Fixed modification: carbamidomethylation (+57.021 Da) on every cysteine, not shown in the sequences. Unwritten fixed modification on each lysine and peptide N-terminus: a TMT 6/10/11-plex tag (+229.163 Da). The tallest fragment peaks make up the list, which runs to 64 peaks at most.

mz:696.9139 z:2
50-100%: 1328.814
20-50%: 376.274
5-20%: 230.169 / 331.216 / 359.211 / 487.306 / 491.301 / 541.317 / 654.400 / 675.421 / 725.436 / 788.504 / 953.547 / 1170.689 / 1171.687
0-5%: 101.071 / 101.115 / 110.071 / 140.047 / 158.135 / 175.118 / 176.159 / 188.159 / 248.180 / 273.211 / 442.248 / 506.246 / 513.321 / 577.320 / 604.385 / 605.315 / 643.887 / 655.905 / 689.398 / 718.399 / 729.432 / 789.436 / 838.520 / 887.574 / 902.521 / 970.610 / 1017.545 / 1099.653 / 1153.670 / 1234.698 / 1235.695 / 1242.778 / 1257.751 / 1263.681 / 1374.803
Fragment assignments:
376.274	y1 +K
491.301	y2 +D
604.385	y3 +I
675.421	y4 +A
788.504	y5 +L
887.574	y6 +V
359.211	b1 +E
506.246	b2 +M(+15.99)
605.315	b3 +V
718.399	b4 +L
789.436	b5 +A
902.521	b6 +I
1017.545	b7 +D
970.610	y7-CH4SO
442.248	b2-CH4SO
541.317	b3-CH4SO
654.400	b4-CH4SO
725.436	b5-CH4SO
838.520	b6-CH4SO
953.547	b7-CH4SO
331.216	a1
577.320	a3
230.169	tag ion
Top candidate: EM(+15.99)VLAIDK (confidence 99%)
PTMs: oxidation on M2; Molecular formula: C56[13C]8H111N11[15N]2O18S; Calculated monoisotopic mass: 1391.8100 Da; Intensity explained: 42%; Taxon: Nematostella vectensis; Measured neutral mass: 1391.813 Da; Order not shown by the fragments: none

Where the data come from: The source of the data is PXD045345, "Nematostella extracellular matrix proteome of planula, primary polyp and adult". The sample analysed here came from Nematostella vectensis. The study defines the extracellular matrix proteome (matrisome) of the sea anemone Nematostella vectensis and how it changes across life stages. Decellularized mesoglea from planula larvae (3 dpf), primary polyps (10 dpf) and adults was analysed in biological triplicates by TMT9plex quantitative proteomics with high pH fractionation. Experimental condition: material: decellularized mesoglea (extracellular matrix). For digestion, trypsin was used. Acquired on Q Exactive.